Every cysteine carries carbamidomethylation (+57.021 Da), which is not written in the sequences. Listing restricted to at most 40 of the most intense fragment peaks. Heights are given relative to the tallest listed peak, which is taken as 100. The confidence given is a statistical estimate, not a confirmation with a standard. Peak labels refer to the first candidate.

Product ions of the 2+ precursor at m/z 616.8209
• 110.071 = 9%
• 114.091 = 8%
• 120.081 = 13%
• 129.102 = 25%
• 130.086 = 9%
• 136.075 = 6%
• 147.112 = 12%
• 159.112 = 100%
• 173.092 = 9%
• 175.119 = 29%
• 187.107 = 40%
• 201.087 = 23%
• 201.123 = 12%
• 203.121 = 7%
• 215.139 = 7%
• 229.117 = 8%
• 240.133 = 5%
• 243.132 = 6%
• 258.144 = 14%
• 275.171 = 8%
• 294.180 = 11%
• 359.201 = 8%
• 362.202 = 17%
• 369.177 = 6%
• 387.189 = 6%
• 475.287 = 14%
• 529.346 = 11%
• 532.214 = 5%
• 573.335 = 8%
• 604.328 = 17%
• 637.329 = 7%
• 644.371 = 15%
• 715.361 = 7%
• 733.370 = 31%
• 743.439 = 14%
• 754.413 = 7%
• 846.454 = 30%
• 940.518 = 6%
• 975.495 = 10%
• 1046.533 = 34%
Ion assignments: 147.112 y1 +K; 275.171 y3 +GA; 362.202 y4 +S; 475.287 y5 +L; 604.328 y6 +E; 733.370 y7 +E; 846.454 y8 +L; 975.495 y9 +E; 1046.533 y10 +A; 187.107 b2 +SV; 258.144 b3 +A; 387.189 b4 +E; 129.102 y1-H2O; 130.086 y1-NH3; 201.123 y2-NH3; 715.361 y7-H2O; 240.133 b3-H2O; 369.177 b4-H2O; 159.112 a2; 173.092 int AE-CO; 201.087 int AE; 215.139 int EL-CO; 243.132 int EL
Proposed sequence: SVAELEELSGAK
Probability correct: 99%
Chemical formula: C52H89N13O21
Theoretical neutral mass: 1231.6296 Da
Matched intensity: 72%
Bond coverage: 9 of 11
Protein's organism: Homo sapiens
Stretches of unproven order: S1-V2, G10-A11

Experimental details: The sample under study is from Homo sapiens. Fragmentation: HCD.